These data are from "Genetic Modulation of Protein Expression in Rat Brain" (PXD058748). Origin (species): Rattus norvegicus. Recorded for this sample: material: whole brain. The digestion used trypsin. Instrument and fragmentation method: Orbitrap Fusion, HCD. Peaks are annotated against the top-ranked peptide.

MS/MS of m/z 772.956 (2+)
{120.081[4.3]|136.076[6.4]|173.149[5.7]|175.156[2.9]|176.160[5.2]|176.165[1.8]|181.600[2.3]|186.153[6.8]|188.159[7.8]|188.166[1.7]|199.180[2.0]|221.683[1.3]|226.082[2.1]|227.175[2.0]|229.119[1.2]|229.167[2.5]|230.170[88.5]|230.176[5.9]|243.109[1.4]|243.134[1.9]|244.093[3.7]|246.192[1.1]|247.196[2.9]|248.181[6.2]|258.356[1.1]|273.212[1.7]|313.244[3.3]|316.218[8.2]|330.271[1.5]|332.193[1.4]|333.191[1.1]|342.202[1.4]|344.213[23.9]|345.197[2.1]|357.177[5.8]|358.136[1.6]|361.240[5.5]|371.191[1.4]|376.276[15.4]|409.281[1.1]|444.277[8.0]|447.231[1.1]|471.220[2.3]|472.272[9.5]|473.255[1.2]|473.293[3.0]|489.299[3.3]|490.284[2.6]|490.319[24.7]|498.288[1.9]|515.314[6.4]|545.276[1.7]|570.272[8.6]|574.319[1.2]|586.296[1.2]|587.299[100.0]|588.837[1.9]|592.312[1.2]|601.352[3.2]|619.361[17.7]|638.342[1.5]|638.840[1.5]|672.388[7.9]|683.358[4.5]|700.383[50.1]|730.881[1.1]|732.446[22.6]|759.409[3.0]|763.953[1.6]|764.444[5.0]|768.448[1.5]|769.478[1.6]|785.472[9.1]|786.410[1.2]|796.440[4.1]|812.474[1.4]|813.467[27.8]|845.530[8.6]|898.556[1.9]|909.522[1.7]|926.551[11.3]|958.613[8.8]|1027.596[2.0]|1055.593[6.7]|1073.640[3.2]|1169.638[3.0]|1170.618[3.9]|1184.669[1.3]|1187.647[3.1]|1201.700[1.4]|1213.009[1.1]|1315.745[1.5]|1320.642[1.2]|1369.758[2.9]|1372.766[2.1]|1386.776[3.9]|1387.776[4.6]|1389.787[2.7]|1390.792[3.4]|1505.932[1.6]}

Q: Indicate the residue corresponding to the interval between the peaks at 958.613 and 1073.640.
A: Gap: 115.027 | Match: aspartate (D) | Residue mass: 115.027

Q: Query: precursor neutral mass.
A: By the relation M = (m/z − 1.00728) × 2, M is 1543.897 Da.

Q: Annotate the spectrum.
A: y1 +K(tmt) (376.276), y2 +N (490.319), y3 +E (619.361), y4 +L (732.446), y5 +I (845.530), y6 +L (958.613), y7 +D (1073.640), y8 +Q (1201.700), y8^2+ (601.352), b1 +(tmt)-N (344.213), b2 +Q (472.272), b3 +D (587.299), b4 +L (700.383), b5 +I (813.467), b6 +L (926.551), b7 +E (1055.593), b8 +N (1169.638), y2-NH3 (473.293), y8-NH3 (1184.669), b3-NH3 (570.272), b4-NH3 (683.358), b5-NH3 (796.440), b6-NH3 (909.522), a1 (316.218), a2 (444.277), a4 (672.388), a5 (785.472), a6 (898.556), a7 (1027.596), prec-H2O^2+ (763.953), prec-NH3^2+ (764.444), internal LI-CO (199.180), internal LI (227.175), internal DL (229.119), internal LE (243.134), internal QD (244.093), internal DLI (342.202), internal QDL (357.177), whole tag (230.170)

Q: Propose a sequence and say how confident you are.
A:
#1 (tmt)-NQDLILENK(tmt) (confidence 0.99)

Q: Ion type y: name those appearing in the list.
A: y1, y2, y3, y4, y5, y6, y7 and y8.